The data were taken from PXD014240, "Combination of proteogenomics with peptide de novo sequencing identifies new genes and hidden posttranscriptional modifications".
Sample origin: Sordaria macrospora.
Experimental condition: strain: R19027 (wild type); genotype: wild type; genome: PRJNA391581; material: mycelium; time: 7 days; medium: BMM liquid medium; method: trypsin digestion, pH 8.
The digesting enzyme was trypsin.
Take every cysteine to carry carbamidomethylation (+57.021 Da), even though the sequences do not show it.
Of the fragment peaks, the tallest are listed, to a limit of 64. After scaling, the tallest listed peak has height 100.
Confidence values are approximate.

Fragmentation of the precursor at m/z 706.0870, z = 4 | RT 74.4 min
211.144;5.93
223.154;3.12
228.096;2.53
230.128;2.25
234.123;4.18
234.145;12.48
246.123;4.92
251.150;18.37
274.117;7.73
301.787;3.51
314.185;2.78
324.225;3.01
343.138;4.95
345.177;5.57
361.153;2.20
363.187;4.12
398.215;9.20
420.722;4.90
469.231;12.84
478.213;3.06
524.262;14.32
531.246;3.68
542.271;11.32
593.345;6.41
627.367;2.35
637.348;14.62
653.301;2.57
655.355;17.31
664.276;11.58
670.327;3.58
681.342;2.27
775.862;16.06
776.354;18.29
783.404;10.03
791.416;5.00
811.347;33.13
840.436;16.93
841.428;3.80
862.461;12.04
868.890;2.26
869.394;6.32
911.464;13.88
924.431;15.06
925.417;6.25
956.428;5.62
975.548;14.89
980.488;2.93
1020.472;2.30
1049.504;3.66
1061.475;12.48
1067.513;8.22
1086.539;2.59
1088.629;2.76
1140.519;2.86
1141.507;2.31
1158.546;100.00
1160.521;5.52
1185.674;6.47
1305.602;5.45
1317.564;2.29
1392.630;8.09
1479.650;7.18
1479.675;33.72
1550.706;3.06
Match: IHFGSIQGASSWASSFPHIFGEDESK (very high)
Modifications: none; Formula: C128H181N33O40; Calculated monoisotopic mass: 2820.3144 Da; Matched intensity: 73%; Order taken from the database: I1-H2, G4-S5, G21-E22, S25-K26
Marked peaks: a2 (223.154), y2 (234.145), SW-CO internal (246.123), b2 (251.150), SW internal (274.117), y3-H2O (345.177), y3 (363.187), b3 (398.215), b8++ (420.722), y4 (478.213), b5-H2O (524.262), y9++ (531.246), b5 (542.271), b6-H2O (637.348), y11++ (653.301), b6 (655.355), y6 (664.276), y14++ (775.862), b7 (783.404), y7 (811.347), b8 (840.436), y15++ (868.890), b9 (911.464), y8 (924.431), b10-H2O (980.488), y9 (1061.475), b11-H2O (1067.513), y21++ (1140.519), y10-NH3 (1141.507), y10 (1158.546), y11 (1305.602), y12 (1392.630), y13 (1479.675), y14 (1550.706)
Probable second peptide in the scan: LLPILASSETLVR, 2+, precursor 706.43. Ions: b3 (324.225), y8 (862.461), y9 (975.548), y10 (1088.629), y11 (1185.674)